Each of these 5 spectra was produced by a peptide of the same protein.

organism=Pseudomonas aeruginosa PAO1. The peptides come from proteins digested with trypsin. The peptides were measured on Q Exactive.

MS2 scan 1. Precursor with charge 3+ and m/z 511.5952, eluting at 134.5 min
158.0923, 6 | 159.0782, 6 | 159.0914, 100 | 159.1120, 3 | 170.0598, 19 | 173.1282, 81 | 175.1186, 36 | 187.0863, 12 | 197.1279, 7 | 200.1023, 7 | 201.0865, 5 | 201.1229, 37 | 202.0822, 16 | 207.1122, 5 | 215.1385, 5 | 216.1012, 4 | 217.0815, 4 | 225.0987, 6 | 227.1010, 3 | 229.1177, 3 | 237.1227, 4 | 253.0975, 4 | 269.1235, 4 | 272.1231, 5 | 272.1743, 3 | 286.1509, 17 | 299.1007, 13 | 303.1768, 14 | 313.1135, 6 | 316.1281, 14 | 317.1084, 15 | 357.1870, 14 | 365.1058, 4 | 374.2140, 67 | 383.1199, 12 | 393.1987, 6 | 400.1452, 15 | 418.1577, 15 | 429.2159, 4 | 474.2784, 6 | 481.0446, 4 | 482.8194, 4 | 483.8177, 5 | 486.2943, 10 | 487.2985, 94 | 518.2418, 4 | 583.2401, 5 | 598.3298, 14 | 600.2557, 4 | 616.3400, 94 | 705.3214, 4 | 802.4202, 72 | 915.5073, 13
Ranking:
1. TVSNDTLWEIAQR [confident, 99%]
Fragment ions:
- 175.1186: y1 +R
- 303.1768: y2 +Q
- 374.2140: y3 +A
- 487.2985: y4 +I
- 616.3400: y5 +E
- 802.4202: y6 +W
- 915.5073: y7 +L
- 201.1229: b2 +TV
- 158.0923: y1-NH3
- 286.1509: y2-NH3
- 357.1870: y3-NH3
- 598.3298: y5-H2O
- 393.1987: y6-NH3 2+
- 600.2557: b6-H2O
- 173.1282: a2
- 197.1279: internal TL-H2O
- 200.1023: internal AQ
- 202.0822: internal SN
- 215.1385: internal TL
- 217.0815: internal DT
- 299.1007: internal SND-H2O
- 316.1281: internal WE
- 317.1084: internal SND
- 418.1577: internal SNDT
- 429.2159: internal LWE
- 159.0914: imm. W

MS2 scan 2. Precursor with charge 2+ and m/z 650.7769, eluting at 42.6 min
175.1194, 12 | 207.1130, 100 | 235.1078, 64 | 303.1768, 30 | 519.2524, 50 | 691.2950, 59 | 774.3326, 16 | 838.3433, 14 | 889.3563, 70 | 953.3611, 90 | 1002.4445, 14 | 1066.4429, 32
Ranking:
1. AYIDM[Oxidation]GDSEGAR [confident, 99%]
Fragment ions:
- 175.1194: y1 +R
- 303.1768: y3 +GA
- 519.2524: y5 +SE
- 691.2950: y7 +GD
- 838.3433: y8 +M[Oxidation]
- 953.3611: y9 +D
- 1066.4429: y10 +I
- 235.1078: b2 +AY
- 774.3326: y8-CH4SO
- 1002.4445: y10-CH4SO
- 207.1130: a2

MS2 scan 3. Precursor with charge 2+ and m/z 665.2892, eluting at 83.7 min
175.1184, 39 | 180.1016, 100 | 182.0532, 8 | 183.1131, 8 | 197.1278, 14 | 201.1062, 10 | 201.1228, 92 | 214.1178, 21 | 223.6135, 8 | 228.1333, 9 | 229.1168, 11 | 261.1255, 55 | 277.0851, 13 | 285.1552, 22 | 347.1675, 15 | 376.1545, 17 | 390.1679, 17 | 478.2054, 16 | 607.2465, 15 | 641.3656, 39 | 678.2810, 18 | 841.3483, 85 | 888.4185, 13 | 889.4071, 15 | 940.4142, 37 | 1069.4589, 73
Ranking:
1. LM[Oxidation]EVYAEMGDR [probable, 90%]
Fragment ions:
- 175.1184: y1 +R
- 347.1675: y3 +GD
- 478.2054: y4 +M
- 607.2465: y5 +E
- 678.2810: y6 +A
- 841.3483: y7 +Y
- 940.4142: y8 +V
- 1069.4589: y9 +E
- 261.1255: b2 +LM[Oxidation]
- 390.1679: b3 +E
- 197.1278: b2-CH4SO
- 201.1228: internal EV-CO
- 229.1168: internal EV
- 277.0851: internal M[Oxidation]E
- 376.1545: internal M[Oxidation]EV

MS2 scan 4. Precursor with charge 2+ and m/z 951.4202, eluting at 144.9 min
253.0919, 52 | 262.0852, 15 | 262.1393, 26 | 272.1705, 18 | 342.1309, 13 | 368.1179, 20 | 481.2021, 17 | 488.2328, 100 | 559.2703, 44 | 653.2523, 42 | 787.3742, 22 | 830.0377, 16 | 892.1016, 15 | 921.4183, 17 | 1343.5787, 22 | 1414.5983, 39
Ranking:
1. HDDLGDFSLDLDAPEDK [confident, 99%]
Fragment ions:
- 262.1393: y2 +DK
- 488.2328: y4 +PE
- 559.2703: y5 +A
- 787.3742: y7 +LD
- 253.0919: b2 +HD
- 368.1179: b3 +D
- 481.2021: b4 +L
- 653.2523: b6 +GD
- 1343.5787: b12
- 1414.5983: b13 +A
- 342.1309: internal PED

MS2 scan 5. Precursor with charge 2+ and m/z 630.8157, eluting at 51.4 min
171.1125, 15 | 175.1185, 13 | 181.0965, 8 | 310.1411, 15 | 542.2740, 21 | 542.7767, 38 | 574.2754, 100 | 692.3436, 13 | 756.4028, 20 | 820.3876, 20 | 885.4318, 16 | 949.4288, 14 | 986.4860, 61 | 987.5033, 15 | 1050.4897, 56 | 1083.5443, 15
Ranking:
1. IPTEQQM[Oxidation]LER [confident, 99%]
Fragment ions:
- 175.1185: y1 +R
- 692.3436: y5
- 820.3876: y6 +Q
- 949.4288: y7 +E
- 1050.4897: y8 +T
- 574.2754: y9 2+ +P
- 756.4028: y6-CH4SO
- 986.4860: y8-CH4SO
- 1083.5443: y9-CH4SO
- 542.2740: y9-CH4SO 2+

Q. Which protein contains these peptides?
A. Motility hub protein FimV (fimV, Q9HZA6).

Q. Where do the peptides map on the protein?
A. TVSNDTLWEIAQR (178-190), IPTEQQMLER (229-238), LMEVYAEMGDR (584-594), HDDLGDFSLDLDAPEDK (738-754), AYIDMGDSEGAR (882-893).

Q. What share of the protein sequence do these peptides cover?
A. Covered: 63 of 919 residues = 7%.